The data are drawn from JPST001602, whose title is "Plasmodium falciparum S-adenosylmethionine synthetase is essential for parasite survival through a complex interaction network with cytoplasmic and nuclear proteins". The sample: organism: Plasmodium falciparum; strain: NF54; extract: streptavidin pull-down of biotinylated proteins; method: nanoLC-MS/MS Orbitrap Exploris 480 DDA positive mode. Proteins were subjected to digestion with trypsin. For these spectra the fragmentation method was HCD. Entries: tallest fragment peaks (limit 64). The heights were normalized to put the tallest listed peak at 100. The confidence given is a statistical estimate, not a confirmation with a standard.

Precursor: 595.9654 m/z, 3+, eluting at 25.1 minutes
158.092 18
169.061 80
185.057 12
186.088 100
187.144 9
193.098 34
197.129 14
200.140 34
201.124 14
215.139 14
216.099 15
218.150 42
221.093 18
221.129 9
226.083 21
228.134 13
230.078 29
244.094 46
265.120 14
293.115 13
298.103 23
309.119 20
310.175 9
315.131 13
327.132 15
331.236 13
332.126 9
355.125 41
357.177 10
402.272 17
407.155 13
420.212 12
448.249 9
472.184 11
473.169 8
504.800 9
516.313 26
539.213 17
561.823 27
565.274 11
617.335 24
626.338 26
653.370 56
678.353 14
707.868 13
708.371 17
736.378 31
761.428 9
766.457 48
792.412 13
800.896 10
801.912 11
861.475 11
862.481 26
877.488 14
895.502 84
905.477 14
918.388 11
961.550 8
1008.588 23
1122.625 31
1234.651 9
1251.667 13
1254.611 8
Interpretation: ANEGYENIELHNALAK
Reliability: near certain
Modified residues: none
Formula: C77H120N22O27
Calculated monoisotopic mass: 1784.8693 Da
Error: +2.8 ppm
Backbone bonds with an ion: 13 of 15
Annotation: 158.092 (a2) | 169.061 (b2-NH3) | 186.088 (b2) | 193.098 (GY-CO internal) | 200.140 (y2-H2O) | 201.124 (y2-NH3) | 216.099 (NE-CO internal) | 218.150 (y2) | 221.093 (GY internal) | 226.083 (NE-H2O internal) | 228.134 (NI internal) | 244.094 (NE internal) | 265.120 (YE-CO internal) | 293.115 (YE internal) | 298.103 (b3-NH3) | 315.131 (b3) | 331.236 (y3) | 355.125 (b4-NH3) | 357.177 (ENI internal) | 402.272 (y4) | 407.155 (YEN internal) | 448.249 (y8++) | 504.800 (y9++) | 516.313 (y5) | 561.823 (y10++) | 617.335 (y11-H2O++) | 626.338 (y11++) | 653.370 (y6) | 707.868 (y12++) | 708.371 (y12++ 13C) | 736.378 (y13++) | 766.457 (y7) | 800.896 (y14++) | 877.488 (y8-H2O) | 895.502 (y8) | 1008.588 (y9) | 1122.625 (y10) | 1234.651 (y11-NH3) | 1251.667 (y11)